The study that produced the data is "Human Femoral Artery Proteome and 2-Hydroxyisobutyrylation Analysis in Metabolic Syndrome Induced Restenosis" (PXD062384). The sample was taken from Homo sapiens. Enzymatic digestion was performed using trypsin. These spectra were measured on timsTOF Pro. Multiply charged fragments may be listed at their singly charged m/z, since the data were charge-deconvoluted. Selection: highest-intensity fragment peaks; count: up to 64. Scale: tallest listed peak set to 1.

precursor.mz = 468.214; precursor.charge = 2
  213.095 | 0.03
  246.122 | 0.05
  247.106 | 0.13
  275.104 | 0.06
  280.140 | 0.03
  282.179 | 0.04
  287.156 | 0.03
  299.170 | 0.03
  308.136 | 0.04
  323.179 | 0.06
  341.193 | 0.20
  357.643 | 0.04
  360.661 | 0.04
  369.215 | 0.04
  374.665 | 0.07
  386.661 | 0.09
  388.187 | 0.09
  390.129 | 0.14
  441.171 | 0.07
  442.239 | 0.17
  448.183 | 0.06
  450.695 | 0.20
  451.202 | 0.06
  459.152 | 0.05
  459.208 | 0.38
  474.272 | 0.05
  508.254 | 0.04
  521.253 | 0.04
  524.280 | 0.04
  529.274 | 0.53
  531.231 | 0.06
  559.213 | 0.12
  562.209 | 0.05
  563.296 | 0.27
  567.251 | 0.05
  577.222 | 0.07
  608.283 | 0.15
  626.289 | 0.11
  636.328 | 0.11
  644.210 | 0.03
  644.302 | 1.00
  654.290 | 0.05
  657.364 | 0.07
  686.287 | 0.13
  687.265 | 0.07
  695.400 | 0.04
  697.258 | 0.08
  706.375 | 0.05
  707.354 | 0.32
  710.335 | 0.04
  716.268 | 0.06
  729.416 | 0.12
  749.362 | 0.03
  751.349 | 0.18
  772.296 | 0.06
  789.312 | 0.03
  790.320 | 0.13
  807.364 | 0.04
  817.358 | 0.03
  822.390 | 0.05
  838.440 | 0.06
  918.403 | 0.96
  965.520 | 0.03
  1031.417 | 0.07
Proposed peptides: {"QYDSTHGK": 0.99}
Share of listed intensity explained: 38%
From protein: Glyceraldehyde-3-phosphate dehydrogenase (GAPDH, P04406)
Position in protein: 48-55
Protein's organism: Homo sapiens
Observed mass: 934.413 Da
Peptide ends: one end was not made by the enzyme
Order not shown by the fragments: H6-G7
Fragment ions: {"341.193": "y3", "442.239": "y4", "529.274": "y5", "644.302": "y6", "807.364": "y7", "789.312": "b7", "626.289": "y6-H2O", "275.104": "b2-NH3", "390.129": "b3-NH3", "577.222": "b5-H2O", "357.643": "b6-H2O 2+", "772.296": "b7-NH3", "459.208": "p-H2O 2+", "441.171": "int(DSTH)"}